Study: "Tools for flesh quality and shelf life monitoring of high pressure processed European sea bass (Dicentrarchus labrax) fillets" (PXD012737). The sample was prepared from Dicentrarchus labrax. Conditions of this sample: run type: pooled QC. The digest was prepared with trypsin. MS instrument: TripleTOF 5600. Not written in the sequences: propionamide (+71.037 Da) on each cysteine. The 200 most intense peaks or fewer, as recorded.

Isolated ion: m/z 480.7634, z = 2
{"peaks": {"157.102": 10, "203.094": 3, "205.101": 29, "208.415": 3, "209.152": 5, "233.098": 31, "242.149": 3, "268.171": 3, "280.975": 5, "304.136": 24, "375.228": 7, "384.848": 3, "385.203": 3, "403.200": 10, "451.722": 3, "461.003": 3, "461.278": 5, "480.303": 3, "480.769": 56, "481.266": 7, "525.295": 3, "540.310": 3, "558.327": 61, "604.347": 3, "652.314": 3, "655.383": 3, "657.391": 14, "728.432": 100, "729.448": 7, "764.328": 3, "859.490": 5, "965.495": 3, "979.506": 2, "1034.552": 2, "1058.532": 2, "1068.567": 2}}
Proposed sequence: TMAVPVAGSK - probable, 90%
PTMs: none
Chemical formula: C41H73N11O13S
Matched intensity: 65%
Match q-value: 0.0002
Neutral mass: 959.512 Da
Explained peaks:
205.101 → a_2
233.098 → b_2
304.136 → b_3
403.200 → b_4
461.278 → y_5
540.310 → y_6-H2O
558.327 → y_6
657.391 → y_7
728.432 → y_8
859.490 → y_9